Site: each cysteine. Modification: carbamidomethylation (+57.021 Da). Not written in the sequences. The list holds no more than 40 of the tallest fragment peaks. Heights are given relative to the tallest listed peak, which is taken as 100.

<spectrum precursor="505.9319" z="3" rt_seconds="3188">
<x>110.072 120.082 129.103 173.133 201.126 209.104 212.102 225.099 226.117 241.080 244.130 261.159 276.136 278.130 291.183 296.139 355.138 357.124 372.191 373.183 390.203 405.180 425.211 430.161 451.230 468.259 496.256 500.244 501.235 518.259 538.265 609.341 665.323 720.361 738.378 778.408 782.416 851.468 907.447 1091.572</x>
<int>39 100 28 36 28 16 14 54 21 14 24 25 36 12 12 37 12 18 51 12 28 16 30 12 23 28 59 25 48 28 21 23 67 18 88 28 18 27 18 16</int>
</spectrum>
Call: SLSHALEIFQENK, 99%
Monoisotopic mass: 1514.7729 Da
Intensity explained: 83%
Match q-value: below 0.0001
Measured neutral mass: 1514.774 Da
Order not fixed by the main ion series: S1-L2, S3-H4, N12-K13
Assignments:
  261.159 y2
  390.203 y3
  518.259 y4
  665.323 y5
  778.408 y6
  907.447 y7
  1091.572 y9
  201.126 b2
  425.211 b4
  496.256 b5
  609.341 b6
  738.378 b7
  851.468 b8
  129.103 y1-H2O
  244.130 y2-NH3
  372.191 y3-H2O
  500.244 y4-H2O
  501.235 y4-NH3
  720.361 b7-H2O
  468.259 a5
  209.104 int HA
  225.099 int SH
  276.136 int FQ
  296.139 int SHA
  405.180 int FQE
  451.230 int HALE
  110.072 imm H
  120.082 imm F

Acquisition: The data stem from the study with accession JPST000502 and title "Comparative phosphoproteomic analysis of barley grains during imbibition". The study asks how after-ripening, which reduces grain dormancy, changes phosphosignaling in barley embryos during water imbibition. Freshly harvested and after-ripened half-grains were imbibed for 0, 1, 3 and 10 h, and the phosphoproteomes of the dissected embryos were compared. Recorded for this sample: organism: Hordeum vulgare; strain: Golden Promise; material: embryo; extract: phosphopeptide enrichment (HAMMOC, titania). Proteolysis was carried out with trypsin. The mass spectrometer was TripleTOF 5600.